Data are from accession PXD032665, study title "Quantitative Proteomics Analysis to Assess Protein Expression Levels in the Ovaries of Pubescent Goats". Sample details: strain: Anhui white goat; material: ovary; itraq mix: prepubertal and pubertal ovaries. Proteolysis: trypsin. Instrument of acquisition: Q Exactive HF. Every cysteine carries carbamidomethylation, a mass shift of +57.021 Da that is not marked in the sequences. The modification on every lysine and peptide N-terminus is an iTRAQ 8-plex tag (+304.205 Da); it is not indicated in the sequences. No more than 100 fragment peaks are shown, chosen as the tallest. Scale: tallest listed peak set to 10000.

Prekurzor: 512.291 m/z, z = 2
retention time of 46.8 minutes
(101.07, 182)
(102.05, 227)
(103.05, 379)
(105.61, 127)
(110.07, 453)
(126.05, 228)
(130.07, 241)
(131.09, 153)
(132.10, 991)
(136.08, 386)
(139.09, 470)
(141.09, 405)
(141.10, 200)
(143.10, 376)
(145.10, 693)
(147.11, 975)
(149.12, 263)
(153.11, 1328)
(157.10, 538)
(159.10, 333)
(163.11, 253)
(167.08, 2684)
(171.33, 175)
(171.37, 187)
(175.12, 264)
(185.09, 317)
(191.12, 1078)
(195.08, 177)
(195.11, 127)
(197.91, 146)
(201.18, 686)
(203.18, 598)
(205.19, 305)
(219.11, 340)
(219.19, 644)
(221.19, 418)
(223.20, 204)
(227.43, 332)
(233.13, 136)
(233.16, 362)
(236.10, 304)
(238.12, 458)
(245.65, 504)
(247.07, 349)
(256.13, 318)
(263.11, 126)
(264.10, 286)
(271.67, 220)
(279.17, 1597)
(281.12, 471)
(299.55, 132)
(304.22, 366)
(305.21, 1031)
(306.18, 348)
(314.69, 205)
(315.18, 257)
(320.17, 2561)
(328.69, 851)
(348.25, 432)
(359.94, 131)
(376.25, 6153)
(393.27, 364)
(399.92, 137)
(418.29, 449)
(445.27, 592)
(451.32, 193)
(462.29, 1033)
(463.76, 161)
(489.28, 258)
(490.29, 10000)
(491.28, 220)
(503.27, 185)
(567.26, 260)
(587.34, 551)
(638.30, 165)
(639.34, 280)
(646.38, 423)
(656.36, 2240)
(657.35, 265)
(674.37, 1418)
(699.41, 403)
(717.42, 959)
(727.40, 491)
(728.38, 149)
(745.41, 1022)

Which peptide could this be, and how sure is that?
ANPSAFL [98%]

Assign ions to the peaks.
- 132.10: y1
- 157.10: internal PS-CO
- 167.08: internal PS-H2O
- 185.09: internal PS
- 191.12: internal AF-CO
- 219.11: internal AF
- 238.12: internal PSA-H2O
- 256.13: internal PSA
- 279.17: y2
- 348.25: a1
- 376.25: b1
- 462.29: a2
- 490.29: b2
- 587.34: b3
- 646.38: a4
- 656.36: b4-H2O
- 657.35: b4-NH3
- 674.37: b4
- 717.42: a5
- 727.40: b5-H2O
- 728.38: b5-NH3
- 745.41: b5

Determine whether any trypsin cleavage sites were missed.
No.

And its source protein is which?
Tetraspanin-31 (TSPAN31, A0A452EN86), residues 204 to 210; it is shared, with other genes numbering 3.